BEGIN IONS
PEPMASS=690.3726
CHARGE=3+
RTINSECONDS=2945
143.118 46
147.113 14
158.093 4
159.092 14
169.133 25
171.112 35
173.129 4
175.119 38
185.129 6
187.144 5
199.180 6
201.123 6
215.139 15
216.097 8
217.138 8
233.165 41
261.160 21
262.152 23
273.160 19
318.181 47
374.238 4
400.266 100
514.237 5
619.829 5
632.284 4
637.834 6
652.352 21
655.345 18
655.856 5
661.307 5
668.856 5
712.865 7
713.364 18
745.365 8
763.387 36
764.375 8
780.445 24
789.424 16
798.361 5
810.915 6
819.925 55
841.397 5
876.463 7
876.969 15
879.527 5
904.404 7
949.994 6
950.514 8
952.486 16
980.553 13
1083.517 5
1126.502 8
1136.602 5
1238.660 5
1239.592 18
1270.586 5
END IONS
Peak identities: 175.12 [y1 +R], 400.27 [y3 +PK], 652.35 [y5 +HD], 780.45 [y6 +K], 879.53 [y7 +V], 980.55 [y8 +T], 1238.66 [y10 +EE], 619.83 [y10 2+], 655.35 [y11 2+ +A], 712.87 [y12 2+ +D], 763.39 [y13 2+ +T], 819.93 [y14 2+ +L], 876.46 [y15 2+ +I], 949.99 [y16 2+ +F], 171.11 [b2 +AV], 318.18 [b3 +F], 158.09 [y1-NH3], 810.92 [y14-H2O 2+], 143.12 [a2], 173.13 [internal TV-CO], 187.14 [internal LT-CO], 201.12 [internal TV], 215.14 [internal LT], 233.17 [internal FI-CO], 261.16 [internal FI]
Assignment: AVFILTDAEETVKHDPKR (99%)
PTMs: none
Molecular formula: C92H149N25O29
Error: +0.3 ppm
Explained intensity: 65%
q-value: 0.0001
From protein: C3/C5 convertase (DPMN_149684, A0A9D4J5J2)
Order taken from the database: A1-V2, H14-D15, P16-K17

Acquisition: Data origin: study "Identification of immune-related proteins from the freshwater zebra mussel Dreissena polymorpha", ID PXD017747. The sample analysed here came from Dreissena polymorpha. Proteins were cut into peptides with trypsin. Instrument used: Q Exactive HF.